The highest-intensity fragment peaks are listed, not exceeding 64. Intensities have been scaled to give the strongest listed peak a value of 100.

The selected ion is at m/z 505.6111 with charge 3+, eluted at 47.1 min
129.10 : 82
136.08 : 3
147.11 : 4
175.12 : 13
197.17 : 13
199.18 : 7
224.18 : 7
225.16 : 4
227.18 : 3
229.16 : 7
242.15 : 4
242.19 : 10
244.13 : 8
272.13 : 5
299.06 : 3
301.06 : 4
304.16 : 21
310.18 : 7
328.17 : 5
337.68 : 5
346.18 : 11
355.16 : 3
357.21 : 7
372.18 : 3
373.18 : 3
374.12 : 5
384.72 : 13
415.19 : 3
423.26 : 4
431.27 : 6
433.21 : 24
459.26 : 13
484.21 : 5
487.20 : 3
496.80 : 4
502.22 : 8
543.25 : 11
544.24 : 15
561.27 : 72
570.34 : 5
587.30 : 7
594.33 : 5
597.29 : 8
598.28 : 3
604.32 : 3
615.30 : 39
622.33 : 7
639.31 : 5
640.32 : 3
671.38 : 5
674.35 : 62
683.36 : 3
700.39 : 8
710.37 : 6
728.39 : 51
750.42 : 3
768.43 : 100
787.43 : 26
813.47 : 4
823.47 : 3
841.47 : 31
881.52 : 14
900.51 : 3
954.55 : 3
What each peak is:
* 175.12 = y1+
* 304.16 = y2+
* 433.21 = y3+
* 561.27 = y4+
* 674.35 = y5+
* 337.68 = y5++
* 787.43 = y6+
* 900.51 = y7+
* 244.13 = b2+
* 373.18 = b3+
* 502.22 = b4+
* 615.30 = b5+
* 728.39 = b6+
* 841.47 = b7+
* 954.55 = b8+
* 415.19 = y3-H2O+
* 543.25 = y4-H2O+
* 544.24 = y4-NH3+
* 272.13 = y4-H2O++
* 355.16 = b3-H2O+
* 484.21 = b4-H2O+
* 597.29 = b5-H2O+
* 710.37 = b6-H2O+
* 823.47 = b7-H2O+
* 587.30 = a5+
* 700.39 = a6+
* 813.47 = a7+
* 199.18 = int(IL-CO)
* 227.18 = int(IL)
* 242.15 = int(LQ)
* 372.18 = int(EEI)
* 374.12 = int(DEE)
* 487.20 = int(DEEI)
Rank 1: KDEEILLLQEER
Match confidence: 99%
Mass error: +8.4 ppm
Intensity explained: 56%
Cleavages seen: 10 of 11
Protein: Coiled-coil domain-containing protein 27 (CCDC27, Q2M243)
Position in protein: 251-262
Observed mass: 1513.811 Da
Stretches of unproven order: K1-D2

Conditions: The sample was sourced from Homo sapiens. Protease used: trypsin. Frag. method: HCD.